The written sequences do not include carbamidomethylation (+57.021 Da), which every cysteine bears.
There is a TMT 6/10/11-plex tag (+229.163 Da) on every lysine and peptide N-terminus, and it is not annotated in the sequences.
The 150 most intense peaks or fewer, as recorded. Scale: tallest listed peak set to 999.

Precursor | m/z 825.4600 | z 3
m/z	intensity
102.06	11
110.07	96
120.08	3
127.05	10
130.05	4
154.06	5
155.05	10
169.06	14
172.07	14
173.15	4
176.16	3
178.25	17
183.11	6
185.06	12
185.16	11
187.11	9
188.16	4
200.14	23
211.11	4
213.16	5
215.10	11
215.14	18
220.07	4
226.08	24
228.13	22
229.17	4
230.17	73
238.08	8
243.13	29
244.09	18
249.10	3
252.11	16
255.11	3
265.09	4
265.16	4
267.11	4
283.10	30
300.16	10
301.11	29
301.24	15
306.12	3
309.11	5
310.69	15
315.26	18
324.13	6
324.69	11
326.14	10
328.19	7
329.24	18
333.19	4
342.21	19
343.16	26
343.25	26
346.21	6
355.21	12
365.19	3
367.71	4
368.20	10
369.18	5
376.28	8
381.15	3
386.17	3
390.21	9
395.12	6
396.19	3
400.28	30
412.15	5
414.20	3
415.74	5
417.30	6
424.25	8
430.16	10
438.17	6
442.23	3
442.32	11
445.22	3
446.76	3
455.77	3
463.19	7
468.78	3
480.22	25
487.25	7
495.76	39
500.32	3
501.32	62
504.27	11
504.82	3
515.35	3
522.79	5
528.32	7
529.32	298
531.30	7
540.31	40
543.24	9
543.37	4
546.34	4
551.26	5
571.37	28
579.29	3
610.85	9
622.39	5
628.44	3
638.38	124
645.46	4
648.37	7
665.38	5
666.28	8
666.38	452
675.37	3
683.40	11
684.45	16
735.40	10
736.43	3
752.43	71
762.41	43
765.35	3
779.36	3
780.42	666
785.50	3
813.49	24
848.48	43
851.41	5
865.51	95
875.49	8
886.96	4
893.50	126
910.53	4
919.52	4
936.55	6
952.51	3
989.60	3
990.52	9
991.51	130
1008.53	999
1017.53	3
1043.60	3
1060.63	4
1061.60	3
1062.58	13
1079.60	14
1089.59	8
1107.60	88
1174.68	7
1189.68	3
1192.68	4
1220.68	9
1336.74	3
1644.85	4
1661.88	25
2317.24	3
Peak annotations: y1 +K = 376.28, y3 +LR = 645.46, y6 +TNE = 989.60, y7 +A = 1060.63, y8 +E = 1189.68, y9 +F = 1336.74, y12 +PNN = 1661.88, y14++ +LE = 952.51, b1 +V = 329.24, b2 +L = 442.32, b3 +E = 571.37, b4 +L = 684.45, b5 +E = 813.49, y2-NH3 = 515.35, y3-NH3 = 628.44, y7-NH3 = 1043.60, y12-NH3 = 1644.85, y13-H2O++ = 886.96, a1 = 301.24, a3 = 543.37, a5 = 785.50, E immonium = 102.06, F immonium = 120.08, whole tag = 230.17
Interpretation: VLELEPNNFEATNELRK
P(correct): 0.70
Not ruled out: VLELEDEVRPGHLLWRQR (0.20)
The evidence is split between these peptides.
Observed mass: 2473.358 Da

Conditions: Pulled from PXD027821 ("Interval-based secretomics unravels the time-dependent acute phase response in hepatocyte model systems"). Sample origin: Homo sapiens. Secretomes dried, processed by SP3, digested with trypsin/LysC, TMT-labelled, pooled, high-pH reversed-phase fractionated into 8 fractions; nanoLC C18 50 cm, DDA on Q Exactive Plus or Orbitrap Fusion Lumos. Conditions of this sample: material: secretome (cell culture supernatant). Cleaved with trypsin.